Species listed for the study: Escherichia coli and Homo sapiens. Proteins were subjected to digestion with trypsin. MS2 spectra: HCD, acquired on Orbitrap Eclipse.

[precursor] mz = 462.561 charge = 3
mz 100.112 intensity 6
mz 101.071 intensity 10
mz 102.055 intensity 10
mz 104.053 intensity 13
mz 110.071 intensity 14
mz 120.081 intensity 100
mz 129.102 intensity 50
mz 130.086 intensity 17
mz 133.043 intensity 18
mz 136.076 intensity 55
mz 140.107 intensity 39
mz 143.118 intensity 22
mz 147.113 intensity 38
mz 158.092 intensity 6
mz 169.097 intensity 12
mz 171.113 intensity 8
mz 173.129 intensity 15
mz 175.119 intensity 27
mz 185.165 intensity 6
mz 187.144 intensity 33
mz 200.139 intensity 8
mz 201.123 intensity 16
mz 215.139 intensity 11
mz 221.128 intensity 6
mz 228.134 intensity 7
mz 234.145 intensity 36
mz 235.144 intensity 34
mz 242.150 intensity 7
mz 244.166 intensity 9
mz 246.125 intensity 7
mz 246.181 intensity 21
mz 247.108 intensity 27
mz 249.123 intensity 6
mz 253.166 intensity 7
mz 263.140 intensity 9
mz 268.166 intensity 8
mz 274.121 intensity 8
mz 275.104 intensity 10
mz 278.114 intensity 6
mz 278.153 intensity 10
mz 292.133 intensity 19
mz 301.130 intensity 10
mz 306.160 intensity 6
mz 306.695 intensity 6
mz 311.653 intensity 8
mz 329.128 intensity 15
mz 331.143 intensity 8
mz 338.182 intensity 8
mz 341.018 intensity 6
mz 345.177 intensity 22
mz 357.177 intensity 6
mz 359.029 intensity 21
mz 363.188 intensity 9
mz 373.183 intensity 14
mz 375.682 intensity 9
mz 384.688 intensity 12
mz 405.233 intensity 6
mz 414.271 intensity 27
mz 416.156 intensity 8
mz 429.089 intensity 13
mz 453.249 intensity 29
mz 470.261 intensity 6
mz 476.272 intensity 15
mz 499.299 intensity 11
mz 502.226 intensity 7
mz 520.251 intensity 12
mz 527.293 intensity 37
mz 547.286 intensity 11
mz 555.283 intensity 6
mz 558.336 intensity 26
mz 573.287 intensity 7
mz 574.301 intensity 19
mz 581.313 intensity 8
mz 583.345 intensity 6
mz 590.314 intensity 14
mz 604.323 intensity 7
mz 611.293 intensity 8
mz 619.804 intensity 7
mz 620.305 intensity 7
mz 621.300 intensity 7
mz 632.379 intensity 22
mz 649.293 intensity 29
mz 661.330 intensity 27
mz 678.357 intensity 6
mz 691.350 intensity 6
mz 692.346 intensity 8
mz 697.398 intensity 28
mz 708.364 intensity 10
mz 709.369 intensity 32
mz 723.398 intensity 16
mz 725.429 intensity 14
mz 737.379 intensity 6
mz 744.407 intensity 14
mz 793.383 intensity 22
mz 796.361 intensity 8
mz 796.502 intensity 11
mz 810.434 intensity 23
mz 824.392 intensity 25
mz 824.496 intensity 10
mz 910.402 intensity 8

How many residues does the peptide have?
11 residues in total.

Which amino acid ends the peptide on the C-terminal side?
Lysine (K).

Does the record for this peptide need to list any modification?
Yes. To be listed: deamidation on N4.

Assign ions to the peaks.
y1 +K (147.11) | y2 +S (234.15) | y3 +E (363.19) | y4 +L (476.27) | y5 +N (590.31) | y6 +F (737.38) | y10^2 (619.80) | b2 +FT (249.12) | b4 +RN(deam) (520.25) | b5 +E (649.29) | b6 +F (796.36) | b7 +N (910.40) | y1-H2O (129.10) | y1-NH3 (130.09) | y3-H2O (345.18) | y5-NH3 (573.29) | y10-NH3^2 (611.29) | a2 (221.13) | a5 (621.30) | internal-NLE (357.18) | internal-TRN(deam) (373.18) | internal-TRN(deam)E (502.23) | immonium E (102.06) | immonium F (120.08) | y10^2 isotope (620.31)

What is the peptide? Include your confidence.
FTRN(deam)EFNLESK
Estimated confidence: 98%

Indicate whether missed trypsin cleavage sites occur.
Missed cleavages: 1; C-terminal to R3.

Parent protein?
Ras-related protein Rab-11B (RAB11B, Q15907, Homo sapiens), residues 31 to 41 (shared; other genes: 1).

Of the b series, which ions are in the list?
b2, b4, b5, b6 and b7.

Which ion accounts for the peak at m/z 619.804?
m/z 619.804 is y10^2: the last 10 residues (TRNEFNLESK), charge 2+.